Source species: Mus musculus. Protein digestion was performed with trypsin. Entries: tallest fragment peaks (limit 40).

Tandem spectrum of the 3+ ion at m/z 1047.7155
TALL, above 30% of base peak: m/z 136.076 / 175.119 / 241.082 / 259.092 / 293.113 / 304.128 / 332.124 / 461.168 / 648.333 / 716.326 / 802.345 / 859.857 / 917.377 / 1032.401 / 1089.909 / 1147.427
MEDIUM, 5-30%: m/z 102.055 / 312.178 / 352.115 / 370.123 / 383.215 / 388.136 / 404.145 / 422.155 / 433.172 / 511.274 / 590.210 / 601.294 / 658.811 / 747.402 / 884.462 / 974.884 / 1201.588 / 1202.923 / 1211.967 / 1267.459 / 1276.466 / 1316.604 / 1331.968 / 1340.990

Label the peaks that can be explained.
175.119 [y1+], 312.178 [y2+], 383.215 [y3+], 511.274 [y4+], 648.333 [y5+], 747.402 [y6+], 884.462 [y7+], 1201.588 [y10+], 601.294 [y10++], 1316.604 [y11+], 658.811 [y11++], 716.326 [y12++], 802.345 [y14++], 859.857 [y15++], 917.377 [y16++], 974.884 [y17++], 1032.401 [y18++], 1089.909 [y19++], 1147.427 [y20++], 1276.466 [y22++], 1340.990 [y23++], 332.124 [b3+], 461.168 [b4+], 590.210 [b5+], 1267.459 [y22-H2O++], 304.128 [a3+], 433.172 [a4+], 241.082 [internal EE-H2O], 259.092 [internal EE], 293.113 [internal YE], 370.123 [internal EEE-H2O], 388.136 [internal EEE], 404.145 [internal YEE-H2O], 422.155 [internal YEE], 102.055 [Imm-E], 136.076 [Imm-Y]

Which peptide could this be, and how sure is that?
(-17.03)-QGYEEEEDDDDDDGDDDSTEHVHQAHR
Confidence: firm, 99%
Not ruled out: nothing close

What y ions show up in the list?
y1, y2, y3, y4, y5, y6, y7, y10, y11, y12, y14, y15, y16, y17, y18, y19, y20, y22 and y23.